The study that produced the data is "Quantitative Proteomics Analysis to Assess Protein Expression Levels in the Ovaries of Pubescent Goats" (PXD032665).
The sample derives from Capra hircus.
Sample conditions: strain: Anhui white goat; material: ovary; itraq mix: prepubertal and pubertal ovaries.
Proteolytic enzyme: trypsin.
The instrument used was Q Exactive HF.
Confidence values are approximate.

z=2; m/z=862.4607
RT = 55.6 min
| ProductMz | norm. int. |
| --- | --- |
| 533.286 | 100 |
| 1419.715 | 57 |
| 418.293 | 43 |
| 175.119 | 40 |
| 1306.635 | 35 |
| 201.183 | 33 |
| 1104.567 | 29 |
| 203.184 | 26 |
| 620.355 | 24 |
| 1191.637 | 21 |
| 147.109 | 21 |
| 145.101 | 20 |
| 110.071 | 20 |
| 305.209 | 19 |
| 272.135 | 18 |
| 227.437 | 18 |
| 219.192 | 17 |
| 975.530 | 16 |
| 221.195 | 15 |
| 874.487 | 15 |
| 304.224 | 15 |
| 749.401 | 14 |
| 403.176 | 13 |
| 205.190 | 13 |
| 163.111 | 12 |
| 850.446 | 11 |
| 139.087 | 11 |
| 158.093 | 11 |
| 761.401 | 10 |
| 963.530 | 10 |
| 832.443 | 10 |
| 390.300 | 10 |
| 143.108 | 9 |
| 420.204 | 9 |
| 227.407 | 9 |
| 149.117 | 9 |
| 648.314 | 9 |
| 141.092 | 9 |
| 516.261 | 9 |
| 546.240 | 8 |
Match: (+304.21)-LSDETLLDIMNR
Confidence: 0.99
Calculated mass: 1722.9129 Da; Mass error: -3.5 ppm; Matched intensity: 57%; Cleavages seen: 9 of 11; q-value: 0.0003; Residues the ladder does not order: S2-D3, M10-N11
Marked peaks:
y1: 175.119
y3: 420.204
y4: 533.286
y5: 648.314
y6: 761.401
y7: 874.487
y8: 975.530
y9: 1104.567
y11: 1306.635
b1: 418.293
b3: 620.355
b4: 749.401
b5: 850.446
b6: 963.530
b8: 1191.637
y1-NH3: 158.093
y2-NH3: 272.135
y3-NH3: 403.176
y4-NH3: 516.261
b5-H2O: 832.443
a1: 390.300